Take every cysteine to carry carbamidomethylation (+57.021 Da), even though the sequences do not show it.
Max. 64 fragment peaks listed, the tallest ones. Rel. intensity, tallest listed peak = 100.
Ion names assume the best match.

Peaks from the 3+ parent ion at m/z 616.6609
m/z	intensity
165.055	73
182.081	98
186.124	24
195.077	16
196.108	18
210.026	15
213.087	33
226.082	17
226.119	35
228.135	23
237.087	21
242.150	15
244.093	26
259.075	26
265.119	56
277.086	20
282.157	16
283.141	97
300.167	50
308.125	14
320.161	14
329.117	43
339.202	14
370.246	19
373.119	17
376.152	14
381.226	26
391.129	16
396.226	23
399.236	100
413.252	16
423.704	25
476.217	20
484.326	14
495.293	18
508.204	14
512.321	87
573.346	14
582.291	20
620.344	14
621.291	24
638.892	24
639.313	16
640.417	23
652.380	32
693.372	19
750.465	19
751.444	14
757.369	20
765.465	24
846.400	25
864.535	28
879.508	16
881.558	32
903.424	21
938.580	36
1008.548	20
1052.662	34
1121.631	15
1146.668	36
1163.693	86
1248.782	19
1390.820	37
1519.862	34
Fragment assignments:
| m/z | ion |
|---|---|
| 182.081 | y1 |
| 186.124 | int GK |
| 226.082 | int NE-18 |
| 226.119 | int PQ |
| 228.135 | int LN |
| 242.150 | int QL |
| 244.093 | int NE |
| 259.075 | int EM(ox)-18 |
| 265.119 | y2-64 |
| 277.086 | int EM(ox) |
| 282.157 | b3-18 |
| 283.141 | b3-17 |
| 300.167 | b3 |
| 329.117 | y2 |
| 339.202 | int PQL |
| 370.246 | int IKQ |
| 373.119 | int NEM(ox)-18 |
| 381.226 | b4-18 |
| 391.129 | int NEM(ox) |
| 396.226 | int QLGP |
| 399.236 | b4 |
| 484.326 | a5 |
| 495.293 | b5-17 |
| 508.204 | y4-64 |
| 512.321 | b5 |
| 573.346 | b11-18(2+) |
| 582.291 | int PQLNE |
| 621.291 | y5-64 |
| 638.892 | b12(2+) |
| 640.417 | b6 |
| 750.465 | b7-18 |
| 751.444 | b7-17 |
| 846.400 | y7-64 |
| 864.535 | b8-17 |
| 881.558 | b8 |
| 903.424 | y8-64 |
| 938.580 | b9 |
| 1146.668 | b11-17 |
| 1163.693 | b11 |
| 1390.820 | b13 |
| 1519.862 | b14 |
Proposed peptide: NGKVIKQLGPQLNEM(ox)Y
Reliability: almost certain
Next best: none
Molecular formula: C81H134N22O25S
Monoisotopic mass: 1846.9611 Da
Error: -0.1 ppm
Explained intensity: 73%
Backbone bonds with an ion: 11 of 15
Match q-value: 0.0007
Species: Caenorhabditis elegans
Order taken from the database: N1-K3, Q7-L8, P10-Q11

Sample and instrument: Source organism: Caenorhabditis elegans. Recorded for this sample: strain: syp-4::ha(ie29); gfp::cosa-1(meIs8); genotype: HA-tagged SYP-4, GFP-tagged COSA-1; material: meiotic nuclei from germline; time: young adult (48 hours after L1); medium: peptone-enriched nematode growth medium with E. coli OP50; treatment: bait: anti-HA antibody (SYP-4::HA); extract: anti-HA immunoprecipitation, in-gel digestion. Cleaved with chymotrypsin.